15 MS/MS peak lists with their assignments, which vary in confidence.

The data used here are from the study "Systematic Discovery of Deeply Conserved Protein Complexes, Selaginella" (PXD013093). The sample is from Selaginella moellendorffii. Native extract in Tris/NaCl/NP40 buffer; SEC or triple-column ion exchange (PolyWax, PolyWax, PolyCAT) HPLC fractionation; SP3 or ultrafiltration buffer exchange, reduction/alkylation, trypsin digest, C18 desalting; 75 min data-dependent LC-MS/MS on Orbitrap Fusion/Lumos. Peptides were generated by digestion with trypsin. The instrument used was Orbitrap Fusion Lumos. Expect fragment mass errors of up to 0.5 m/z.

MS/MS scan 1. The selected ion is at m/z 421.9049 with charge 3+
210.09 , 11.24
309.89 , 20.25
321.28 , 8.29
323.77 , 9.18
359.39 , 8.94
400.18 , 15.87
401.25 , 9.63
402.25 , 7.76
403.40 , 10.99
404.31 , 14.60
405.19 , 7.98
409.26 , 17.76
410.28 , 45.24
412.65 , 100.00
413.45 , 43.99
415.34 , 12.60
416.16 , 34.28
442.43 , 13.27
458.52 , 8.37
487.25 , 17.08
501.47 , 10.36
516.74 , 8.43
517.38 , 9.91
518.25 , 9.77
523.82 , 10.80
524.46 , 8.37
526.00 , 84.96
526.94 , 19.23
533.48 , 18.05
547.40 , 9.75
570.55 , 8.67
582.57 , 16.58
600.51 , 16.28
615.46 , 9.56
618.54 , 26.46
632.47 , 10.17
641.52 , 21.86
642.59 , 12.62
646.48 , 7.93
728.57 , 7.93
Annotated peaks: none
Interpretation: not identified
Neutral mass: 1262.693 Da

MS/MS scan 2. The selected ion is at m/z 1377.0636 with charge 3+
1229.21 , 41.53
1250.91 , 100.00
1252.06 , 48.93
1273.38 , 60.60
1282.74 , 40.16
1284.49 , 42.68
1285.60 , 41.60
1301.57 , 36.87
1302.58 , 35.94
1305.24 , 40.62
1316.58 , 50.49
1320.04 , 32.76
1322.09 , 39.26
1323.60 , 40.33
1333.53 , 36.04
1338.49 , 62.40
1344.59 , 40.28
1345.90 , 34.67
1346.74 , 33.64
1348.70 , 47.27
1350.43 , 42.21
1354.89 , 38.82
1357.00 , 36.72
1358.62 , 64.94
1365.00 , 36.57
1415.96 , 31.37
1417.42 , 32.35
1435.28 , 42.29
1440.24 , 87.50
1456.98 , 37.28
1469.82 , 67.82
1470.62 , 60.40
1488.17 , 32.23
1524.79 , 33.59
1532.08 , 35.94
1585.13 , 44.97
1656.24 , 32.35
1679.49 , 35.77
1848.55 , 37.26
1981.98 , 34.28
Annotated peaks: none
Interpretation: no peptide assigned
Neutral mass: 4128.169 Da

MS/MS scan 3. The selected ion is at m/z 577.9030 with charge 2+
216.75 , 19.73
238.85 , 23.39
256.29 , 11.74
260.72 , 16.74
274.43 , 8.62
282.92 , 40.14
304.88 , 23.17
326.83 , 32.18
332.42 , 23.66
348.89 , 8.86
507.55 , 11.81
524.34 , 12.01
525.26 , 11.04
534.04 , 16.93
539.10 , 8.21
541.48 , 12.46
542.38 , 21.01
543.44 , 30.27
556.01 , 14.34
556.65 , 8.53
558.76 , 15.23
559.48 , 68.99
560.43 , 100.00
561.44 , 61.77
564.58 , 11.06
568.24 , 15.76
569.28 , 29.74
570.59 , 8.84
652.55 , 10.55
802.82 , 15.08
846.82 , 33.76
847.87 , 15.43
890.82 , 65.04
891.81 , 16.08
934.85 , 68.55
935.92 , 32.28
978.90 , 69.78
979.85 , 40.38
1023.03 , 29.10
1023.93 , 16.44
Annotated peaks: none
Interpretation: unknown
Neutral mass: 1153.791 Da

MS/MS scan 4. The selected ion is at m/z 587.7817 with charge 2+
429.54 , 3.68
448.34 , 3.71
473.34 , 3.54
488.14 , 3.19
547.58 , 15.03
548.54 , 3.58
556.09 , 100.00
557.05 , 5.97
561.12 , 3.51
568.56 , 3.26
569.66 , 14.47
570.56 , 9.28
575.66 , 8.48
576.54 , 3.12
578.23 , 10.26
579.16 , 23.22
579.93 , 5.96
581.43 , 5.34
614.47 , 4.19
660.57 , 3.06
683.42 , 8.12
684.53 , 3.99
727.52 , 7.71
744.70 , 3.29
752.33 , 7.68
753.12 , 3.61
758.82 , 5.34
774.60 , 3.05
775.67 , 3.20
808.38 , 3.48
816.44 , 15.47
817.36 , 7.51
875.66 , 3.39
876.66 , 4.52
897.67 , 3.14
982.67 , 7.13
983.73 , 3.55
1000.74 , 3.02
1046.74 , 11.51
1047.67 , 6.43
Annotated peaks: 579.16 precursor-H2O++; 1046.74 y8; 727.52 y5; 982.67 b8-H2O; 1047.67 y8 isotope; 614.47 y4; 448.34 b4; 983.73 b8-H2O isotope; 1000.74 b8
Interpretation: KGM[Oxidation]DLYFER
Estimated confidence: low, 45%
Other candidates: nothing close
Neutral mass: 1173.549 Da

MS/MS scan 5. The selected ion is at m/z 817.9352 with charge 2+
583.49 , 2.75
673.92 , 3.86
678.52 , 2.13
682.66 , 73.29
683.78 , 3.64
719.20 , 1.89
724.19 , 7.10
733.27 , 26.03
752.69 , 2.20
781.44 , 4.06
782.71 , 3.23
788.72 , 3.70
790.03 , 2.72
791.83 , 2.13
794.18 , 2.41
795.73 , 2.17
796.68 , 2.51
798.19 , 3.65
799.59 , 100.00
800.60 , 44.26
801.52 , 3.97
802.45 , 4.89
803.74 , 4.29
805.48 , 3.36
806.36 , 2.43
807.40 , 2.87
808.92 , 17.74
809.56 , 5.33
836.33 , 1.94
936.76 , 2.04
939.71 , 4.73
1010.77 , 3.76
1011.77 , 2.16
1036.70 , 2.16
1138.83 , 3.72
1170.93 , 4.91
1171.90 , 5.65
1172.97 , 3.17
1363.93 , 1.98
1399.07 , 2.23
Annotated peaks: none
Interpretation: unknown
Neutral mass: 1633.856 Da

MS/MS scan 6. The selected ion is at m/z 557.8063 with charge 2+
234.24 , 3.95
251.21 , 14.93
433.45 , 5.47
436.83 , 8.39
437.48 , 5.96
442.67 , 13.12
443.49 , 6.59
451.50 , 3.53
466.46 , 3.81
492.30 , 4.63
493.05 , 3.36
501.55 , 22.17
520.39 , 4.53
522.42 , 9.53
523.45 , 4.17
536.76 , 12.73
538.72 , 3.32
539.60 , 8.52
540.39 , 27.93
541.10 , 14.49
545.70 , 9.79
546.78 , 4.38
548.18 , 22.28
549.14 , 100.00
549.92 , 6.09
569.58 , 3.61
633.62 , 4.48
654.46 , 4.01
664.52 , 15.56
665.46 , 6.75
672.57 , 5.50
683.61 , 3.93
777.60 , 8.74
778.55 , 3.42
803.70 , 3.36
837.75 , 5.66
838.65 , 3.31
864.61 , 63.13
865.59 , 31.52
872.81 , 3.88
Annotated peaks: 549.14 precursor-H2O++; 864.61 y7; 865.59 y7 isotope; 501.55 y8++; 664.52 y5; 251.21 b2; 777.60 y6; 665.46 y5 isotope; 433.45 b4-H2O; 234.24 b2-NH3; 451.50 b4; 778.55 y6 isotope
Interpretation: LHSIPFSWK
Estimated confidence: medium, 80%
Other candidates: nothing close
Neutral mass: 1113.598 Da

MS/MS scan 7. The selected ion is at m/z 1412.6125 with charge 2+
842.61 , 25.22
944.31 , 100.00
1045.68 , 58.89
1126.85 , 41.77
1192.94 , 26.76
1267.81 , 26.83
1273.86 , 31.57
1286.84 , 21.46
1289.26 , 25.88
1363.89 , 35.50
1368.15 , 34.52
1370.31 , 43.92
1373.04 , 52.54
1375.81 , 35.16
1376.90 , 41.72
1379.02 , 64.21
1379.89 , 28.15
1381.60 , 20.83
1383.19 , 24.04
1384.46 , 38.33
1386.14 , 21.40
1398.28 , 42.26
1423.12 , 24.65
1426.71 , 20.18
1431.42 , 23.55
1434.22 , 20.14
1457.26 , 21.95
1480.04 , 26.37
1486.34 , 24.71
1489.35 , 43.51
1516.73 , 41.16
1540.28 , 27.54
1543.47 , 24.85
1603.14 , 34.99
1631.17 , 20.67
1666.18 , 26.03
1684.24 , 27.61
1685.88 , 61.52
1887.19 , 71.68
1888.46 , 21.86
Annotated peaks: none
Interpretation: no confident match
Neutral mass: 2823.210 Da

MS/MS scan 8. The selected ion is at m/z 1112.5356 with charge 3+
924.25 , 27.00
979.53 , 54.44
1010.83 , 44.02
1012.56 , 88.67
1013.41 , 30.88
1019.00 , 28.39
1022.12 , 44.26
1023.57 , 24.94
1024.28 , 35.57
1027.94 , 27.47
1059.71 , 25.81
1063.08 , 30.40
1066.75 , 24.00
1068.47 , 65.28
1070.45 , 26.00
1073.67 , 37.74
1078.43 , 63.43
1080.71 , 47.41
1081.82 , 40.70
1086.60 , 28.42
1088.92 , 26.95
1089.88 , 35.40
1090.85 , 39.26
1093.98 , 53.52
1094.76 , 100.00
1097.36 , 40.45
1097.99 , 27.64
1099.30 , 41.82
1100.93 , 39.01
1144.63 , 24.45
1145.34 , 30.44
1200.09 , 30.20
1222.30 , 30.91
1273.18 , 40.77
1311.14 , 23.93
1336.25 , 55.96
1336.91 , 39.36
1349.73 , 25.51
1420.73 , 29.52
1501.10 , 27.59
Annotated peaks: none
Interpretation: unassigned
Neutral mass: 3334.585 Da

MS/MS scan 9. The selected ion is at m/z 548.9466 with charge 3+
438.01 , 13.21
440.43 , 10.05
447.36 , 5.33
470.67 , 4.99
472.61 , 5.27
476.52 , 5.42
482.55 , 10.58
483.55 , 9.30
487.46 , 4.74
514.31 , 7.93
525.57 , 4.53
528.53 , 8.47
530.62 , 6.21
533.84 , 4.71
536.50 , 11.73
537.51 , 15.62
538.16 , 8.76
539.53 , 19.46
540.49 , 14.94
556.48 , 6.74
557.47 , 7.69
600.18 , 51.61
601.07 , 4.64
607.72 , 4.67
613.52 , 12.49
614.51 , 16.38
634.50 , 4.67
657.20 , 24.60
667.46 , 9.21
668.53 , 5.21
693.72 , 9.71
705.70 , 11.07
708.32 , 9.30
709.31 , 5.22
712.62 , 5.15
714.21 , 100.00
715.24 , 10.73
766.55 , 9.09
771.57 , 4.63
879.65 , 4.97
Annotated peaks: 714.21 y12++; 600.18 y10++; 657.20 y11++ or y5-NH3; 537.51 y4; 438.01 y7++; 447.36 b4; 771.57 b7
Interpretation: AFNNPNITVHFNTR
Estimated confidence: low, 60%
Other candidates: nothing close
Neutral mass: 1643.818 Da

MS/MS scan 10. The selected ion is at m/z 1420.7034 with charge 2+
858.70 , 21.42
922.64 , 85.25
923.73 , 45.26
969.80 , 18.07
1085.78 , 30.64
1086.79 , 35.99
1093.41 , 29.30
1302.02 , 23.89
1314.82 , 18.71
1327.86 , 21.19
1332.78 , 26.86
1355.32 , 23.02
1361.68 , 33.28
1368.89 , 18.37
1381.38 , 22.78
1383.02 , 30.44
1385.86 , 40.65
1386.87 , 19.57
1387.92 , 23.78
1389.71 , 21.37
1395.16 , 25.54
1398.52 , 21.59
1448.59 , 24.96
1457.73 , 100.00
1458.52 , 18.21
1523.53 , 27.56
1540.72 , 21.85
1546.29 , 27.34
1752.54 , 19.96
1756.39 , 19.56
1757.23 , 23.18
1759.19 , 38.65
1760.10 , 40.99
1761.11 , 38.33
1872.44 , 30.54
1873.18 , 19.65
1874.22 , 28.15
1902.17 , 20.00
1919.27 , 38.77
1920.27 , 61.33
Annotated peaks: 922.64 y8; 923.73 y8 isotope; 1760.10 y16 isotope; 1919.27 b18; 1759.19 y16; 1085.78 y9; 1327.86 y11; 1902.17 b18-NH3; 969.80 b9
Interpretation: NSLEEILAVLGDGSDELYPIYM[Oxidation]TGPK
Estimated confidence: low, 60%
Other candidates: nothing close
Neutral mass: 2839.392 Da

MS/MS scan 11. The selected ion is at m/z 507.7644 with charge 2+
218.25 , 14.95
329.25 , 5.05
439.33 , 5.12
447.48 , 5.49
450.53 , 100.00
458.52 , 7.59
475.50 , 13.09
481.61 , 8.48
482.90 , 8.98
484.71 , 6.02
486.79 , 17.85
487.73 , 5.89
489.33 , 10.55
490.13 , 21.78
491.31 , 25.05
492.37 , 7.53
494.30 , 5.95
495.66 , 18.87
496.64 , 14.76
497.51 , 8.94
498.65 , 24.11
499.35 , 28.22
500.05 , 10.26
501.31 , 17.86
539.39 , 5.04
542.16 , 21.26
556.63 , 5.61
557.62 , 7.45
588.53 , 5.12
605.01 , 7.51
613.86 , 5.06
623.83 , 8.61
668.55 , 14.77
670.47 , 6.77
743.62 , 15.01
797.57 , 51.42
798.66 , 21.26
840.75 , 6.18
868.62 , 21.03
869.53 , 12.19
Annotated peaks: 450.53 y8++; 797.57 b7; 798.66 b7 isotope; 868.62 b8; 743.62 y7; 218.25 y2; 668.55 b6; 869.53 b8 isotope; 458.52 y4-H2O; 329.25 y3-H2O; 539.39 b5
Interpretation: DRPGIEEAK
Estimated confidence: fairly high, 90%
Other candidates: nothing close
Backbone bonds with an ion: 6 of 8 | Neutral mass: 1013.514 Da

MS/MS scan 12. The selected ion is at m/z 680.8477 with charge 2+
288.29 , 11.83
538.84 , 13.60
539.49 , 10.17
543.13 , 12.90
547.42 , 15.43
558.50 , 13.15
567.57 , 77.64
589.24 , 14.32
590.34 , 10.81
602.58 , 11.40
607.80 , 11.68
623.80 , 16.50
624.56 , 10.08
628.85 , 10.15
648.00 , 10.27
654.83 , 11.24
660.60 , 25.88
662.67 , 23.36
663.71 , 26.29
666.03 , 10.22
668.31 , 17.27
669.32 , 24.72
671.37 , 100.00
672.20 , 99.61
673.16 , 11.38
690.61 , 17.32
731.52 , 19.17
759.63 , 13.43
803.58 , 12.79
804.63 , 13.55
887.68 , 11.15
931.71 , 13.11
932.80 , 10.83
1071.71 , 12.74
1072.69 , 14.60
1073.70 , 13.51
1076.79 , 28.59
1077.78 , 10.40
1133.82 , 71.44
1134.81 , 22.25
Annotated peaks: 671.37 precursor-H2O++; 567.57 y10++; 1133.82 y10; 1076.79 y9; 1134.81 y10 isotope; 731.52 y6; 759.63 b7; 288.29 y2; 602.58 y5; 1077.78 y9 isotope
Interpretation: NIGPTFEDAQIR
Estimated confidence: medium, 70%
Other candidates: nothing close
Neutral mass: 1359.681 Da

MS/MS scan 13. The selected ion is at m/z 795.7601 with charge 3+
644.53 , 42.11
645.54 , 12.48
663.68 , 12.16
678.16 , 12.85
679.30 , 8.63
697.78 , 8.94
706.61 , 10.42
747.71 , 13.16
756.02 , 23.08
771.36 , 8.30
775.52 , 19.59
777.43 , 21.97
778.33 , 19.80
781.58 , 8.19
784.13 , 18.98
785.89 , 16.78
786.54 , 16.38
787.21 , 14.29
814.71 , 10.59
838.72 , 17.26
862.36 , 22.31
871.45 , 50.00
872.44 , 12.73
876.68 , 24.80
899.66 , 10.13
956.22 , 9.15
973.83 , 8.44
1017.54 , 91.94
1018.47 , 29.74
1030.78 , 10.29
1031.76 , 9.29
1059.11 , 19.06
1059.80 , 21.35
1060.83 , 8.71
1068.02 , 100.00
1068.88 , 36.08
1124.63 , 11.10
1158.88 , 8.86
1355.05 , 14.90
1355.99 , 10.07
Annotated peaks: 1068.02 y21++; 871.45 y9 or b17++; 644.53 y6; 862.36 b17-H2O++; 1059.80 y11; 838.72 y17++; 1355.05 y14; 678.16 y14++; 645.54 y6 isotope; 663.68 b12++; 814.71 y8 or b16++; 1030.78 b9; 1355.99 y14 isotope; 1158.88 y12; 1060.83 y11 isotope
Interpretation: HLTPFLPSHPVVSTGGIPPSSEK as its M+1 isotope
Estimated confidence: fairly high, 90%
Other candidates: nothing close
Backbone bonds with an ion: 6 of 22 | Neutral mass: 2384.258 Da (M+1 peak)

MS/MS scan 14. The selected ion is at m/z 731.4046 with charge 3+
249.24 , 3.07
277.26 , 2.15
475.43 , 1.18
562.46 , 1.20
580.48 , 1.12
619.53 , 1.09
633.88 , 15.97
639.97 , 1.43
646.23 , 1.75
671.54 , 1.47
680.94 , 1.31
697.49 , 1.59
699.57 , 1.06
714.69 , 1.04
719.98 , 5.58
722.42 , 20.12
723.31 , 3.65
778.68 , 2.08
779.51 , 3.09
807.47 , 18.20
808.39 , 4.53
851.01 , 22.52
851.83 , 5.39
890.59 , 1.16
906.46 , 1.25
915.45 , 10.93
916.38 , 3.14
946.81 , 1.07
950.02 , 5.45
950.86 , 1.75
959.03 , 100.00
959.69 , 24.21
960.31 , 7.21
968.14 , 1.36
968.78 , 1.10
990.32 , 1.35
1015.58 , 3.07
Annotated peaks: 807.47 y15++; 915.45 y17++; 249.24 a2; 277.26 b2; 778.68 y14++
Interpretation: YLSESGLPYTIIRPGGLIDK
Estimated confidence: medium, 75%
Other candidates: nothing close
Neutral mass: 2191.192 Da

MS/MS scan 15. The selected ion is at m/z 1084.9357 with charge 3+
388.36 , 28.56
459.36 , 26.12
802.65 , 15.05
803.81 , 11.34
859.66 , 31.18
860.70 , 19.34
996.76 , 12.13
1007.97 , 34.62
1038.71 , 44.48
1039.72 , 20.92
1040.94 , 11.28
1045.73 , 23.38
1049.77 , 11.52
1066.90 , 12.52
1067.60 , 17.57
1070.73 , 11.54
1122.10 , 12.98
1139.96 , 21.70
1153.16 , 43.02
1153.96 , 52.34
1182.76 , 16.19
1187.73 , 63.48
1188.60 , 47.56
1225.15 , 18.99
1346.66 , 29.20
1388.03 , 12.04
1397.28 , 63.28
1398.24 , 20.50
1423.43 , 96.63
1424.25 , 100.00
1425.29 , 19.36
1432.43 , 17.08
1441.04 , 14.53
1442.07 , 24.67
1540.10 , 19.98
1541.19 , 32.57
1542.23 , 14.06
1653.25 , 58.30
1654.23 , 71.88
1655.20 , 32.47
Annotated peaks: none
Interpretation: unidentified
Neutral mass: 3251.785 Da